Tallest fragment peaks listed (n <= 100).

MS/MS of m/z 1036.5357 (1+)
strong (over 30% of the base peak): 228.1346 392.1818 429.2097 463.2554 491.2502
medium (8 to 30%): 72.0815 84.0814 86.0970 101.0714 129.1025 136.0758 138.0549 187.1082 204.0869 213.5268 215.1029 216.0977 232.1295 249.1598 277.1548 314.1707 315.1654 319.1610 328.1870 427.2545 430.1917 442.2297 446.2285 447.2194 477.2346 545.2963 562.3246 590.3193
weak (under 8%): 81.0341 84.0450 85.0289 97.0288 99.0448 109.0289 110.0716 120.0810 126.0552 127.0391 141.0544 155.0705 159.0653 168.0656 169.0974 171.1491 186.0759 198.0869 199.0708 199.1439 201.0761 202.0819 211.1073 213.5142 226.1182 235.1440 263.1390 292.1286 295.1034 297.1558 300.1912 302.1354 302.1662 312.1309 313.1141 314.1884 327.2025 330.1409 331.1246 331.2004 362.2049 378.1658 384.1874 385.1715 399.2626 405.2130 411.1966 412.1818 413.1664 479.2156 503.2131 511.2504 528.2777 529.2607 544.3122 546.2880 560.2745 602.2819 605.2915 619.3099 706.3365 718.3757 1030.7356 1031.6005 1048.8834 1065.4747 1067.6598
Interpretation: YLDVVQSNV
Match confidence: 0.99
Mods: none
Elemental formula: C46H73N11O16
Calculated mass: 1035.5237 Da
Share of listed intensity explained: 55%
Cleavages seen: 6 of 8
Protein's organism: Homo sapiens
Measured neutral mass: 1035.528 Da
Stretches of unproven order: Y1-L2, N8-V9
Fragment matches: 72.0815 (immonium V) | 84.0450 (immonium Q-NH3) | 86.0970 (immonium L/I) | 101.0714 (immonium Q) | 136.0758 (immonium Y) | 232.1295 (y2) | 249.1598 (a2) | 277.1548 (b2) | 297.1558 (internal-VQS-H2O) | 312.1309 (internal-QSN-H2O) | 314.1707 (internal-DVV) | 315.1654 (internal-VQS) | 319.1610 (y3) | 327.2025 (internal-VVQ) | 328.1870 (internal-LDV) | 330.1409 (internal-QSN) | 392.1818 (b3) | 427.2545 (internal-LDVV) | 429.2097 (y4-H2O) | 430.1917 (y4-NH3) | 442.2297 (internal-DVVQ) | 447.2194 (y4) | 463.2554 (a4) | 491.2502 (b4) | 528.2777 (y5-H2O) | 529.2607 (y5-NH3) | 546.2880 (y5) | 562.3246 (a5) | 590.3193 (b5) | 718.3757 (b6)

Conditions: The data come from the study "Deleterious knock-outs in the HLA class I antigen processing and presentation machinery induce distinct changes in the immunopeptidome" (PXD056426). Origin (species): Homo sapiens. Experimental condition: strain: HAP1; material: cultured cells; extract: HLA class I immunopeptides (W6/32 immunoprecipitation). Protease digestion: not performed. These are HCD spectra acquired on Q Exactive HF.